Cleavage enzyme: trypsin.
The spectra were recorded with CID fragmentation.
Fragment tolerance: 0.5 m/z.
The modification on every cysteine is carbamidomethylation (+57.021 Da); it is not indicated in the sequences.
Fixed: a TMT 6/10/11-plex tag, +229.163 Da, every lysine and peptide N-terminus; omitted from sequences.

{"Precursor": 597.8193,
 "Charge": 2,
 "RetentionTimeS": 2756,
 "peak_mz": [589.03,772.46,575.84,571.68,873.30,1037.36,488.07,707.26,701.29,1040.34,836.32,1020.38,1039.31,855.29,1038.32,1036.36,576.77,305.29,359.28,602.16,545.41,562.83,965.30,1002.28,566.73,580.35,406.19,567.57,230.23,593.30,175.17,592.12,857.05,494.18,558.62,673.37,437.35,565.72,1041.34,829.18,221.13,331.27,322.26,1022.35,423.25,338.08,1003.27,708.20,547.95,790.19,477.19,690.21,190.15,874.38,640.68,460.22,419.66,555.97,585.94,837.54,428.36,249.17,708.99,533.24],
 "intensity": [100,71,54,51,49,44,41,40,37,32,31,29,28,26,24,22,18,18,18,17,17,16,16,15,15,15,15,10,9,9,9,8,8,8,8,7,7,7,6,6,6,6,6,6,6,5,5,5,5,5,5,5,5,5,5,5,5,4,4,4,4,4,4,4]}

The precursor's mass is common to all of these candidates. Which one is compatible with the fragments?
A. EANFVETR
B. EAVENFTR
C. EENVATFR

C, that is, EENVATFR. b and y ion matches: 5 for A, 6 for B and 14 for C.

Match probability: 0.99
Labelled peaks: 175.17 y_1; 423.25 y_3; 494.18 y_4; 593.30 y_5; 707.26 y_6; 836.32 y_7; 359.28 b_1; 488.07 b_2; 602.16 b_3; 701.29 b_4; 772.46 b_5; 873.30 b_6; 1020.38 b_7; 406.19 y_3-NH3; 477.19 y_4-NH3; 690.21 y_6-NH3; 855.29 b_6-H2O; 460.22 a_2; 589.03 parent-H2O^2; 708.20 y_6 iso1; 874.38 b_6 iso1